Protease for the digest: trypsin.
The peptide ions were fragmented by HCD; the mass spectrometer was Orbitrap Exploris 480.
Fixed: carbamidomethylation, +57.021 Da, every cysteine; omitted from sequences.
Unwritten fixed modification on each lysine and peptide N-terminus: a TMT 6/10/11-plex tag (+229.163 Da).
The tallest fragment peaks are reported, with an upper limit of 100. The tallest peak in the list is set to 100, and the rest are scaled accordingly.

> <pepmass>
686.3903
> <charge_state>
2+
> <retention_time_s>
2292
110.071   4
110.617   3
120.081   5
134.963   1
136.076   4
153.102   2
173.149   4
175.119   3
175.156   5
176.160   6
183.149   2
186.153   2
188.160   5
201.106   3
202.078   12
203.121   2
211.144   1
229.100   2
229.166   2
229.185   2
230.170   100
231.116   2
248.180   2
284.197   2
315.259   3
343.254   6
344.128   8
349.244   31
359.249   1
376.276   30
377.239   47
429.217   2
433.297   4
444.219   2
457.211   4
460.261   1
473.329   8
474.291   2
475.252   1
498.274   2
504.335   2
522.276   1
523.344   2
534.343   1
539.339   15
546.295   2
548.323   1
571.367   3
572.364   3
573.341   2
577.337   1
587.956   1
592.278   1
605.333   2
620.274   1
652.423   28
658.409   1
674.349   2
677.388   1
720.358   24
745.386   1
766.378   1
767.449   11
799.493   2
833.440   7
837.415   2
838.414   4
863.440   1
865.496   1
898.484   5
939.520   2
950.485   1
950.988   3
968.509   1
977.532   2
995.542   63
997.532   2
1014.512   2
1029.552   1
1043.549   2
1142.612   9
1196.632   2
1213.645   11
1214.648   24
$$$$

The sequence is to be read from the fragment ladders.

The 2+ precursor ion, m/z 686.3903, has neutral mass 1370.766 Da.

y series | from C-terminus | start H2O + H+ (19.018):
y1 376.276: +357.258 = K(+229.16)
y2 539.339: +163.063 = Y
y3 652.423: +113.084 = L/I
y4 767.449: +115.026 = D
y5 898.484: +131.035 = M
y6 995.542: +97.058 = P
What is left from the last y ion to MH+: 376.23 = F with the terminal +229.16

We read the b series from the N-terminus, starting from a proton (1.007):
b1 377.239: +376.232 = F with the terminal +229.16
b2 474.291: +97.052 = P
b3 605.333: +131.042 = M
b4 720.358: +115.025 = D
b5 833.440: +113.082 = L/I
Subtracting water and the last b ion from MH+: 520.32 = possibly K(+229.16) + Y (order not shown)

With a calculated mass of 1370.767 Da, FPMDLYK is the matched peptide. The ladders do not distinguish L from I.

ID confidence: very high
Annotation:
F immonium 120.081
Y immonium 136.076
internal PM-CO 201.106
internal PM 229.100
cleaved tag 230.170
internal PMD 344.128
a1 349.244
y1-NH3 359.249
y1 376.276
b1 377.239
internal PMDL 457.211
b2 474.291
y6^2 498.274
y2 539.339
a3 577.337
b3 605.333
internal PMDLY 620.274
y3 652.423
precursor-H2O^2 677.388
b4 720.358
y4 767.449
b5 833.440
y5 898.484
y6-H2O 977.532
y6 995.542